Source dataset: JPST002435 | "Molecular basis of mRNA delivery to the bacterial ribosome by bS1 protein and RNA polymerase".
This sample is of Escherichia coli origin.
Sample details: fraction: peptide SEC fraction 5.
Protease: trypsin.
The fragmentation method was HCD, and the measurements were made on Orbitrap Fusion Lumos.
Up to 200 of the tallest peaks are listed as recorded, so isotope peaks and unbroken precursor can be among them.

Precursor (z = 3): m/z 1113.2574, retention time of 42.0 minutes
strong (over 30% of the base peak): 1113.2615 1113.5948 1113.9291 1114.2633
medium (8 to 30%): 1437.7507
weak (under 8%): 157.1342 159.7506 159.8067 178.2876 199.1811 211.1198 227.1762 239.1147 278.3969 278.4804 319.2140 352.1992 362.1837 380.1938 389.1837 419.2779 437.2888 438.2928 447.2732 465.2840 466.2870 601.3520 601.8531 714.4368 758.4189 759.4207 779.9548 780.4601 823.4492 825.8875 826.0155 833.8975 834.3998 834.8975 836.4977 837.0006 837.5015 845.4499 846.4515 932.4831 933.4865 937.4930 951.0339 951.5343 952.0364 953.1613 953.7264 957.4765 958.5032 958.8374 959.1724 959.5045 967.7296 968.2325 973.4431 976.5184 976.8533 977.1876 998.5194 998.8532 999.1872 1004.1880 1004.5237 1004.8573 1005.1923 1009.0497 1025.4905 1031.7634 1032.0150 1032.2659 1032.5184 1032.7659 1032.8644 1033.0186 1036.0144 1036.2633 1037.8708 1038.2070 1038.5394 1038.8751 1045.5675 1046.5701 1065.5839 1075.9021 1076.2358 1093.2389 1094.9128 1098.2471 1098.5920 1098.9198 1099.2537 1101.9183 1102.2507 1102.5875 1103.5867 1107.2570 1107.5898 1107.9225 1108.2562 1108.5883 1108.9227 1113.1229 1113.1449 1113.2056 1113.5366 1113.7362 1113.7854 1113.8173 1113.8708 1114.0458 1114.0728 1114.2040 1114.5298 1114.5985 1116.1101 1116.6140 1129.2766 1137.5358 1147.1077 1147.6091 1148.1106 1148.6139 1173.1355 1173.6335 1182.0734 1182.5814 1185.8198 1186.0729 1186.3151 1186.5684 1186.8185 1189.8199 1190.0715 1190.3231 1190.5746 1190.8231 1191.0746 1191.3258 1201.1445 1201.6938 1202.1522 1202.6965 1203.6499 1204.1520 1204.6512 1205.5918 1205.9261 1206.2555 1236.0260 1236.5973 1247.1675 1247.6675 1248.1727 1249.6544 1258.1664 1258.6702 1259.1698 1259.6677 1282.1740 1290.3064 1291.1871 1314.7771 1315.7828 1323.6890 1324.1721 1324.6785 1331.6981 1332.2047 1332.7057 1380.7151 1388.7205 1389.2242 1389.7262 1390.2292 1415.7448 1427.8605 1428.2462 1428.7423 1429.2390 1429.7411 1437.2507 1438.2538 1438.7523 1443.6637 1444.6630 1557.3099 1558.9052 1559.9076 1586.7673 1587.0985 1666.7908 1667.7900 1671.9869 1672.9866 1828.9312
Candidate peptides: no peptide assigned
Precursor neutral mass: 3336.750 Da